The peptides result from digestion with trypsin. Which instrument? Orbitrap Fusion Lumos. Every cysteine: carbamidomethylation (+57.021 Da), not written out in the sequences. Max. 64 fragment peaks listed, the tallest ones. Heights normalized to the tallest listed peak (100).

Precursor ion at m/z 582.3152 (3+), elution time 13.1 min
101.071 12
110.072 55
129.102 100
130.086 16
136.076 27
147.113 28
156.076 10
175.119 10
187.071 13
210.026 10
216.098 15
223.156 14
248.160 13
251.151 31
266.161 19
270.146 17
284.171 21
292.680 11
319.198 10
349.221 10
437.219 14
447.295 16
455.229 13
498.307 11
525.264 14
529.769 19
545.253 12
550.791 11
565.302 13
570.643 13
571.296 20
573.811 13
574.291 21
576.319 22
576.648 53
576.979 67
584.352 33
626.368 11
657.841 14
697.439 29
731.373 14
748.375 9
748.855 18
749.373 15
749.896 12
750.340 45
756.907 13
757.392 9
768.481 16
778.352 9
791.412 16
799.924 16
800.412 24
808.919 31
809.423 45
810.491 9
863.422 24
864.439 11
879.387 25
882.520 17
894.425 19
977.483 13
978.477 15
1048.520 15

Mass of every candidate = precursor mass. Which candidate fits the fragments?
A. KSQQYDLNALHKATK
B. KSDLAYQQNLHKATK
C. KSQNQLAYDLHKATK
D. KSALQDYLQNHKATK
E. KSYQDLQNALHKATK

Answer: A

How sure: 99%
Ion assignments: y1-H2O = 129.102, prec-NH3^3 13C = 576.979, immonium H = 110.072, prec-NH3^3 = 576.648, y14^2 13C = 809.423, b6 = 750.340, y5 = 584.352, internal LH = 251.151, y14^2 = 808.919, y6 = 697.439, y1 = 147.113, immonium Y = 136.076, y14-NH3^2 = 800.412, b7 = 863.422, prec-H2O^3 = 576.319, y5-NH3^2 = 284.171, internal HK = 266.161, y8 = 882.520, y4 = 447.295, y7 = 768.481, b14-NH3^2 = 791.412, y1-NH3 = 130.086, b14^2 = 799.924, internal SQ = 216.098, b9 = 1048.520, internal LH-CO = 223.156, y2 = 248.160, b8 = 977.483, y13-NH3^2 = 756.907, b4-NH3 = 455.229, immonium Q = 101.071, y9^2 = 498.307, y5^2 = 292.680, y6^2 = 349.221, y3 = 319.198